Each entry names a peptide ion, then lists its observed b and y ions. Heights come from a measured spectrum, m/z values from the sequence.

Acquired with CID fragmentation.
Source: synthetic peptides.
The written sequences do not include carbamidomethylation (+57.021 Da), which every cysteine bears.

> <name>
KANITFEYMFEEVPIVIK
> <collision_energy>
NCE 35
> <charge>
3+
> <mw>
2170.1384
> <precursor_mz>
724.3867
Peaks
(260.197 80) "y2";(285.205 20) "y5++";(314.182 30) "b3";(359.265 100) "y3"
(427.266 80) "b4";(463.781 40) "y8++";(472.349 50) "y4";(484.248 70) "b8++"
(528.314 130) "b5";(537.316 390) "y9++";(549.768 150) "b9++";(569.402 999) "y5"
(602.836 130) "y10++";(623.302 450) "b10++";(668.471 559) "y6";(675.382 150) "b6"
(684.368 110) "y11++";(687.824 370) "b11++";(748.889 30) "y12++";(752.345 509) "b12++"
(797.513 629) "y7";(801.879 779) "b13++";(804.425 160) "b7";(822.423 40) "y13++"
(850.405 90) "b14++";(872.947 20) "y14++";(906.948 110) "b15++";(926.556 509) "y8"
(929.489 40) "y15++";(956.482 619) "b16++";(967.488 170) "b8";(986.510 100) "y16++"
(1013.024 490) "b17++";(1022.029 20) "y17++";(1073.624 290) "y9";(1098.529 250) "b9"
(1204.665 30) "y10";(1245.597 50) "b10";(1374.640 10) "b11"

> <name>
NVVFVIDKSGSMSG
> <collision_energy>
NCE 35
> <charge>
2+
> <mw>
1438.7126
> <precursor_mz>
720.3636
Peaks
(214.119 60) "b2";(294.112 50) "y3";(313.187 290) "b3";(381.144 60) "y4"
(384.663 10) "y8++";(438.165 90) "y5";(441.205 10) "y9++";(458.269 20) "b8++"
(460.255 260) "b4";(490.740 20) "y10++";(501.785 30) "b9++";(525.197 170) "y6"
(530.295 60) "b10++";(559.324 500) "b5";(564.274 130) "y11++";(573.811 190) "b11++"
(613.808 150) "y12++";(639.332 360) "b12++";(653.292 240) "y7";(663.342 30) "y13++"
(672.408 430) "b6";(682.848 999) "b13++";(768.319 619) "y8";(787.435 200) "b7"
(881.403 859) "y9";(915.530 220) "b8";(980.472 420) "y10";(1002.562 290) "b9"
(1059.583 220) "b10";(1127.540 659) "y11";(1146.615 370) "b11";(1226.609 290) "y12"
(1277.656 180) "b12"

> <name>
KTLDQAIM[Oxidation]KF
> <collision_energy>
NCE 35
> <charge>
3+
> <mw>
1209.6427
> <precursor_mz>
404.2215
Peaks
(166.086 120) "y1";(221.112 20) "y3++";(277.654 180) "y4++";(294.181 180) "y2"
(313.173 100) "y5++";(329.182 300) "b6++";(343.234 30) "b3";(377.202 110) "y6++"
(385.724 999) "b7++";(434.715 10) "y7++";(441.217 390) "y3";(458.261 90) "b4"
(459.242 40) "b8++";(491.257 10) "y8++";(523.289 200) "b9++";(541.781 20) "y9++"
(554.301 430) "y4";(586.320 160) "b5";(625.338 140) "y5";(657.357 140) "b6"

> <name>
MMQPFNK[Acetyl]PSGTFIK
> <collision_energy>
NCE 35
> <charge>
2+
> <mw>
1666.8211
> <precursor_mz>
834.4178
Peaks
(260.197 20) "y2";(263.088 20) "b2";(391.147 160) "b3";(407.265 30) "y3"
(508.313 10) "y4";(565.334 20) "y5";(590.822 10) "y10++";(635.268 30) "b5"
(639.348 410) "y11++";(652.366 10) "y6";(703.377 190) "y12++";(749.419 639) "y7"
(761.365 10) "b13++";(768.898 40) "y13++";(919.525 340) "y8";(1016.469 10) "b8"
(1033.568 90) "y9";(1103.501 10) "b9";(1160.523 10) "b10";(1180.636 30) "y10"
(1261.570 30) "b11";(1277.689 999) "y11";(1405.747 20) "y12";(1408.639 20) "b12"
(1521.723 40) "b13"

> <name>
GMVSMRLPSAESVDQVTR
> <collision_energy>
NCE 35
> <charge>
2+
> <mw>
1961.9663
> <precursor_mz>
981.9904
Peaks
(375.170 40) "b4";(480.244 20) "b9++";(503.294 659) "y4";(506.210 10) "b5"
(580.284 20) "b11++";(594.796 20) "y11++";(618.321 30) "y5";(623.800 20) "b12++"
(651.338 10) "y12++";(662.311 190) "b6";(673.334 20) "b13++";(717.389 20) "y6"
(729.389 60) "y13++";(730.847 40) "b14++";(775.395 110) "b7";(794.877 80) "b15++"
(804.421 230) "y7";(838.425 100) "y15++";(844.411 30) "b16++";(872.448 60) "b8"
(887.959 40) "y16++";(894.935 10) "b17++";(933.464 50) "y8";(953.480 100) "y17++"
(959.480 120) "b9";(1004.501 30) "y9";(1030.517 40) "b10";(1091.533 50) "y10"
(1159.560 240) "b11";(1188.585 599) "y11";(1246.592 40) "b12";(1301.670 220) "y12"
(1345.660 80) "b13";(1460.687 999) "b14";(1588.811 50) "y14";(1687.814 30) "b16"
(1788.862 40) "b17"

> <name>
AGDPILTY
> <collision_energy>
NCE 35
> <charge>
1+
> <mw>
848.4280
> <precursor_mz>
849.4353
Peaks
(396.213 10) "y3";(454.230 160) "b5";(567.314 699) "b6";(606.350 190) "y5"
(668.361 999) "b7";(721.377 20) "y6"

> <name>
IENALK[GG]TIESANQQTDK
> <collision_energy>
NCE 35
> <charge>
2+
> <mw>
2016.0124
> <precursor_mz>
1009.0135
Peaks
(357.177 30) "b3";(363.187 80) "y3";(428.214 110) "b4";(491.246 90) "y4"
(541.298 190) "b5";(607.325 10) "b10++";(619.305 70) "y5";(642.843 30) "b11++"
(699.865 40) "b12++";(733.348 320) "y6";(738.868 80) "y12++";(783.436 400) "b6"
(795.410 90) "y13++";(804.385 270) "y7";(827.923 20) "b14++";(830.929 120) "y14++"
(878.447 40) "b15++";(884.484 190) "b7";(887.950 170) "y15++";(891.417 809) "y8"
(935.961 50) "b16++";(952.471 300) "y16++";(997.568 130) "b8";(1020.459 480) "y9"
(1126.610 300) "b9";(1133.543 430) "y10";(1213.642 90) "b10";(1234.591 999) "y11"
(1284.679 130) "b11";(1398.722 60) "b12";(1476.729 380) "y12";(1526.781 70) "b13"
(1589.813 80) "y13";(1654.839 60) "b14";(1660.850 20) "y14";(1755.887 20) "b15"
(1870.914 10) "b16"

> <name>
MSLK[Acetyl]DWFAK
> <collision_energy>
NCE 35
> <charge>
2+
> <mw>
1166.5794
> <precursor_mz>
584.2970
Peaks
(218.150 90) "y2";(219.080 90) "b2";(332.164 50) "b3";(365.218 200) "y3"
(418.719 30) "y6++";(475.261 999) "y7++";(502.269 240) "b4";(518.777 330) "y8++"
(551.298 390) "y4";(617.296 200) "b5";(666.325 629) "y5";(803.376 70) "b6"
(836.430 659) "y6";(949.514 509) "y7";(950.444 260) "b7";(1021.481 160) "b8"
(1036.546 380) "y8"

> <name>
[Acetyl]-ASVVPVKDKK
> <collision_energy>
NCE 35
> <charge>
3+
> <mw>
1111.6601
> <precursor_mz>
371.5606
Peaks
(147.113 50) "y1";(201.087 40) "b2";(259.668 10) "y4++";(275.208 190) "y2"
(300.155 30) "b3";(357.729 130) "y6++";(362.224 20) "b7++";(390.235 20) "y3"
(399.224 10) "b4";(407.263 649) "y7++";(456.797 380) "y8++";(483.785 140) "b9++"
(496.277 30) "b5";(500.314 999) "y9++";(518.330 20) "y4"

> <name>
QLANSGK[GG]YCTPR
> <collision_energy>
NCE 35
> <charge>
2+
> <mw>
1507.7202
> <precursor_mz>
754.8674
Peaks
(242.150 40) "b2";(272.172 350) "y2";(313.187 60) "b3";(373.219 430) "y3"
(427.230 40) "b4";(469.729 20) "y6++";(488.746 10) "b8++";(498.240 50) "y7++"
(514.262 20) "b5";(533.250 589) "y4";(541.756 140) "y8++";(571.283 40) "b6"
(598.777 230) "y9++";(619.285 40) "b10++";(634.296 659) "y10++";(667.812 120) "b11++"
(690.838 390) "y11++";(696.313 999) "y5";(813.421 120) "b7";(938.451 260) "y6"
(976.485 90) "b8";(995.473 480) "y7";(1082.505 370) "y8";(1136.515 80) "b9"
(1196.548 210) "y9";(1237.563 120) "b10";(1267.585 240) "y10";(1380.669 10) "y11"

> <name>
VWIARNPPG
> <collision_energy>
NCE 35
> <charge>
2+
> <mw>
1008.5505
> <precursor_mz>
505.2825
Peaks
(173.092 90) "y2";(270.145 450) "y3";(270.648 50) "y5++";(286.155 639) "b2"
(362.709 90) "y7++";(370.714 30) "b6++";(384.188 90) "y4";(399.239 160) "b3"
(419.240 190) "b7++";(455.748 120) "y8++";(467.767 170) "b8++";(470.276 70) "b4"
(540.289 110) "y5";(611.326 440) "y6";(626.377 120) "b5";(724.410 999) "y7"
(740.420 480) "b6";(837.473 20) "b7";(910.489 10) "y8"

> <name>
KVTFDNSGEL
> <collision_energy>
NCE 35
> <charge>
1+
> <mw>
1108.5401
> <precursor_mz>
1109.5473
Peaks
(476.287 50) "b4";(519.241 30) "y5";(591.314 410) "b5";(634.268 30) "y6"
(705.357 110) "b6";(781.336 80) "y7";(792.389 160) "b7";(849.410 120) "b8"
(882.384 130) "y8";(978.453 999) "b9";(981.452 60) "y9"

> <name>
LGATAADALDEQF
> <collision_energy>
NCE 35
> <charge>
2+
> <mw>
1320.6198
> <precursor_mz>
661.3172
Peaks
(294.145 132) "y2";(343.198 29) "b4";(414.235 44) "b5";(423.187 103) "y3"
(485.272 176) "b6";(538.214 808) "y4";(600.299 264) "b7";(651.298 73) "y5"
(671.336 88) "b8";(722.336 132) "y6";(784.420 999) "b9";(837.362 206) "y7"
(899.447 220) "b10";(908.400 44) "y8";(979.437 15) "y9";(1028.490 206) "b11"
(1151.521 15) "y11";(1156.548 323) "b12"